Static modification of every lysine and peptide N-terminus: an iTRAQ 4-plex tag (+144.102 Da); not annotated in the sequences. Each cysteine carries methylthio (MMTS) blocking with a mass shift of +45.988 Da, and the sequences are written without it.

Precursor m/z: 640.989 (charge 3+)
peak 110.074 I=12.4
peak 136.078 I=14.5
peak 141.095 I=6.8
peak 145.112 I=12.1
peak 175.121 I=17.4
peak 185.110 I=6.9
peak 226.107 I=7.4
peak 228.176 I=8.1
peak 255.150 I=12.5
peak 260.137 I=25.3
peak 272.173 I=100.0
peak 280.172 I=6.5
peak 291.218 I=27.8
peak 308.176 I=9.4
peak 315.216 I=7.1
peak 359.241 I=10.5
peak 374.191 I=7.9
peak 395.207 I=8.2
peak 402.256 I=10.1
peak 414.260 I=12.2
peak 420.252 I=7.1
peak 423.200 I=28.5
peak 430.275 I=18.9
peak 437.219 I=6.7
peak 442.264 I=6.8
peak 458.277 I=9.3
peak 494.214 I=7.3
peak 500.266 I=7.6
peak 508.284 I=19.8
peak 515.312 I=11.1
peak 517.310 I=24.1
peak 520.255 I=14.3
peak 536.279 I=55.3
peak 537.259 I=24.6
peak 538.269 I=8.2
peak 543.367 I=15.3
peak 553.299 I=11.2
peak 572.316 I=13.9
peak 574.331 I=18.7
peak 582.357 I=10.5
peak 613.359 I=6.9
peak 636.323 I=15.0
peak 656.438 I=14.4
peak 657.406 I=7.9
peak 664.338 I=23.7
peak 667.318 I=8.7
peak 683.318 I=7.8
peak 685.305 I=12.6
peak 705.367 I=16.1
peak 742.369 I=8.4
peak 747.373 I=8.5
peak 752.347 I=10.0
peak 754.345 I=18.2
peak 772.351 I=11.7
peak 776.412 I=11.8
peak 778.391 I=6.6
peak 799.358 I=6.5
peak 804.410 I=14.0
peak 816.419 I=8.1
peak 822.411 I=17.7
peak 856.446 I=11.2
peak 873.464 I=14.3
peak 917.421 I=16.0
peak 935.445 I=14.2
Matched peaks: 291.218 is y1 +K, 420.252 is y2 +E, 517.310 is y3 +P, 574.331 is y4 +G, 705.367 is y5 +M, 776.412 is y6 +A, 873.464 is y7 +P, 308.176 is b1 +Y, 437.219 is b2 +E, 538.269 is b3 +T, 772.351 is b5 +FS, 935.445 is b6 +Y, 856.446 is y7-NH3, 520.255 is b3-H2O, 667.318 is b4-H2O, 754.345 is b5-H2O, 917.421 is b6-H2O, 280.172 is a1, 136.078 is Imm-Y
Best hit: YETFSYLPAMGPEK
Confidence: 99%
Modifications: only the fixed ones; Formula: C84[13C]6H133N17[15N]2O25S; Theoretical neutral mass: 1919.9583 Da; Share of listed intensity explained: 28%; Cleavages seen: 12 of 13; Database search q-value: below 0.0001; Measured neutral mass: 1919.945 Da

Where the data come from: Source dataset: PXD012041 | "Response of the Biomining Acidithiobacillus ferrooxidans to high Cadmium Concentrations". The sample under study is from Acidithiobacillus ferrooxidans ATCC 53993. Experimental condition: strain: ATCC 53993; material: cells; itraq mix: control (114), adapted to 100 mM CdSO4 (115), 60 min shock in 75 mM CdSO4 (116). Protease: trypsin. Instrument: TripleTOF 5600.